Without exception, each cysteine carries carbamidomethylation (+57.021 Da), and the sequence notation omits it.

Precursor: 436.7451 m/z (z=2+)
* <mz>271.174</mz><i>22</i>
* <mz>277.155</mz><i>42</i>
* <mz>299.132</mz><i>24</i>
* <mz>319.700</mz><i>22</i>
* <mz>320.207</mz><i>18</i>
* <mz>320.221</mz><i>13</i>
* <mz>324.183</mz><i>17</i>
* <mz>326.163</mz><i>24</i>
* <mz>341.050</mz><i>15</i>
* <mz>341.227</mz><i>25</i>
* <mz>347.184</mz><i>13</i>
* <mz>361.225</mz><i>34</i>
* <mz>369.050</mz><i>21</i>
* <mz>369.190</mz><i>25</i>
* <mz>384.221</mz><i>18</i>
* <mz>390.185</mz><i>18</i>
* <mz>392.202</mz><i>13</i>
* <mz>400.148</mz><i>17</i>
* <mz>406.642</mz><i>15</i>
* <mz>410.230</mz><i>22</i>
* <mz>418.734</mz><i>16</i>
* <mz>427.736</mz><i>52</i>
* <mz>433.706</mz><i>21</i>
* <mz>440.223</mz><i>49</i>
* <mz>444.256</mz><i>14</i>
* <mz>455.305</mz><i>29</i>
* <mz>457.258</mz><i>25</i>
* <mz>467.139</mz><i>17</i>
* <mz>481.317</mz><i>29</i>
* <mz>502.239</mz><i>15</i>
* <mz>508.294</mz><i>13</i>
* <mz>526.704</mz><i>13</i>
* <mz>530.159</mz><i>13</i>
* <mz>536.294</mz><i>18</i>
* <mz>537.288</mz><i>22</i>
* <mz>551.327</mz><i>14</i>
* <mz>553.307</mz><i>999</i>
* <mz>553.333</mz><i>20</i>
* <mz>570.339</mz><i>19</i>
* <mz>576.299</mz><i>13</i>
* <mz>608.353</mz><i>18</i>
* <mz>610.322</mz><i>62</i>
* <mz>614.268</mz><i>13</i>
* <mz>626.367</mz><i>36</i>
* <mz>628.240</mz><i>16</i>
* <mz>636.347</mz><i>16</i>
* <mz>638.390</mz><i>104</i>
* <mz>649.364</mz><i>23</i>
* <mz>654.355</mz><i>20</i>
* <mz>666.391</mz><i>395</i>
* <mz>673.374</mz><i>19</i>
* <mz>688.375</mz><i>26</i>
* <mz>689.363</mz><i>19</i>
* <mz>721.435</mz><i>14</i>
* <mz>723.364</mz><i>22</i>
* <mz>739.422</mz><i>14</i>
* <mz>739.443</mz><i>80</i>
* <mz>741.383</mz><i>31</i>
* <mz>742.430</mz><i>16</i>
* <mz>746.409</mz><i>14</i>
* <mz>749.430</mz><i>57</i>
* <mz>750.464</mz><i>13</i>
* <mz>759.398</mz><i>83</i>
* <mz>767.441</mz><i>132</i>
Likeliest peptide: IARPDLTS - almost certain
Elemental formula: C37H65N11O13; Precursor error: -0.8 ppm; Protein's organism: Caulobacter vibrioides; Peptide ends: one end was not made by the enzyme
Ion assignments: 688.375 [y_6], 759.398 [y_7], 341.227 [b_3], 553.307 [b_5], 277.155 [b_5^2+], 666.391 [b_6], 767.441 [b_7], 384.221 [b_7^2+], 741.383 [y_7-18], 649.364 [b_6-17], 749.430 [b_7-18], 739.443 [a_7], 427.736 [prec-18^2+], 440.223 [ARPD internal]

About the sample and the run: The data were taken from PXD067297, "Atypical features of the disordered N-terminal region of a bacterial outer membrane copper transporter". The sample derives from Caulobacter vibrioides NA1000. Recorded for this sample: strain: NA1000; medium: PYE. Proteins were digested with trypsin. Data were collected on timsTOF Pro.